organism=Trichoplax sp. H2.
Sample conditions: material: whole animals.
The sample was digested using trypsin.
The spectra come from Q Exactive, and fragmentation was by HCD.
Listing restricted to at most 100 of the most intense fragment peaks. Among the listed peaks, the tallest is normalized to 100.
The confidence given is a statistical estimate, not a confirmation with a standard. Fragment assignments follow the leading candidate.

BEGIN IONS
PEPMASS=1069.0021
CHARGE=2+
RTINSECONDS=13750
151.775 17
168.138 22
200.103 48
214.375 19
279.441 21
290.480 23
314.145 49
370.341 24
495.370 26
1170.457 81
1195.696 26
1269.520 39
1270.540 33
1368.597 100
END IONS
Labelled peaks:
ion	m/z
y11	1170.457
y12 +V	1269.520
y13 +V	1368.597
b2 +AQ	200.103
b3 +N	314.145
Sequence: AQNIGWVVVGDENYGEGSSR, probability 90%
Molecular formula: C91H137N27O33
Monoisotopic mass: 2135.9872 Da
Bonds covered: 5 of 19
Precursor neutral mass: 2135.990 Da
Order taken from the database: A1-Q2, I4-V7, G10-R20